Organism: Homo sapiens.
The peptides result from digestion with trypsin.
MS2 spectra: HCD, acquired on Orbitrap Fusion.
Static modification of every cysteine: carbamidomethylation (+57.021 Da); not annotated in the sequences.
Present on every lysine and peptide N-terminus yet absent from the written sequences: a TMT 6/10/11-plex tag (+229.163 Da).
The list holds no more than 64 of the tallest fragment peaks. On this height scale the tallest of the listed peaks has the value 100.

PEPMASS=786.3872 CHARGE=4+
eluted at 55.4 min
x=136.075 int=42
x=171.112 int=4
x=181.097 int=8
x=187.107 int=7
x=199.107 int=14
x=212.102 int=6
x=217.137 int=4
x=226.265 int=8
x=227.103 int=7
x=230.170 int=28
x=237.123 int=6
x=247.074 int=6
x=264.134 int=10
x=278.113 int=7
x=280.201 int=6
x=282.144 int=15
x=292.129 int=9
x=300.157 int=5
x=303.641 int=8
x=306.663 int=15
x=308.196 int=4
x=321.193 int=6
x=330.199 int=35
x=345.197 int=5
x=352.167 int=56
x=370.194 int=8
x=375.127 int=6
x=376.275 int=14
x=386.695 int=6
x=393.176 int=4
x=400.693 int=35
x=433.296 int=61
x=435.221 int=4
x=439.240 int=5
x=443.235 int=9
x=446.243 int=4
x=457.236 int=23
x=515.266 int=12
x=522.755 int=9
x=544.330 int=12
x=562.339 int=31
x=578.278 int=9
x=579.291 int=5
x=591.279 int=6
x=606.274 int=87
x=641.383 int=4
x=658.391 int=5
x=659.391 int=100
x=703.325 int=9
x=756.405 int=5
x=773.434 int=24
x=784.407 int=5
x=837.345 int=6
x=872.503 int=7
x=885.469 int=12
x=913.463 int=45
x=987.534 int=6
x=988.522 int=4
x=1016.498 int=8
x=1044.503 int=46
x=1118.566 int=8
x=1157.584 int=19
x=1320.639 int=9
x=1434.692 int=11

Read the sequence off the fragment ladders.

From precursor m/z 786.3872 and charge 4+, the neutral mass comes to 3141.520 Da.

Stepping through the y ions from the C-terminus, beginning from water plus a proton (19.018):
y1 376.275: +357.257 = K(+229.16)
y2 433.296: +57.021 = G
y3 562.339: +129.043 = E
y4 659.391: +97.052 = P
y5 773.434: +114.043 = N
y6 872.503: +99.069 = V
y7 987.534: +115.031 = D
y8 1118.566: +131.032 = M
From the end of the y ladder to the whole peptide (MH+): 2023.96 = residues left unassigned

b ladder as read from the N-terminus, with a proton (1.007) as the base:
b1 345.197: +344.190 = D with the terminal +229.16
b2 446.243: +101.046 = T
b3 606.274: +160.031 = C(+57.02)
b4 703.325: +97.051 = P
b6 913.463: +210.138 = a gap, perhaps L/I + P
b7 1044.503: +131.040 = M
b8 1157.584: +113.081 = L/I
b9 1320.639: +163.055 = Y
b10 1434.692: +114.053 = N

Across the two ladders, b 1434.692 to the complement of y 1118.566: 590.28 = residues left unassigned

So far the sequence reads DTCP[210.138]MLYN[590.28]MDVNPEGK, with masses in place of the unread parts. I and L are not distinguished.

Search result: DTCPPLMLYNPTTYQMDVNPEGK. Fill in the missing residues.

210.138 Da is PL, whose residues add up to 210.137.
590.28 Da is PTTYQ, whose residues add up to 590.270.
Calculated mass 3141.523 Da; observed 3141.520 Da.

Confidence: very high
Fragment matches: 136.075 immonium Y, 171.112 internal PT-CO, 181.097 internal PT-H2O, 199.107 internal PT, 212.102 internal NP, 227.103 internal PE, 230.170 tag ion, 247.074 internal MD, 264.134 internal YQ-CO, 278.113 internal YN, 282.144 internal PTT-H2O, 292.129 internal YQ, 300.157 internal PTT, 308.196 internal PPL, 321.193 y4-H2O(2+), 330.199 y4(2+), 345.197 b1, 376.275 y1, 393.176 internal TYQ, 433.296 y2, 439.240 internal PPLM, 446.243 b2, 544.330 y3-H2O, 562.339 y3, 578.278 a3, 591.279 internal PTTYQ, 606.274 b3, 641.383 y4-H2O, 659.391 y4, 703.325 b4, 756.405 y5-NH3, 773.434 y5, 872.503 y6, 885.469 a6, 913.463 b6, 987.534 y7, 1044.503 b7, 1118.566 y8, 1157.584 b8, 1320.639 b9, 1434.692 b10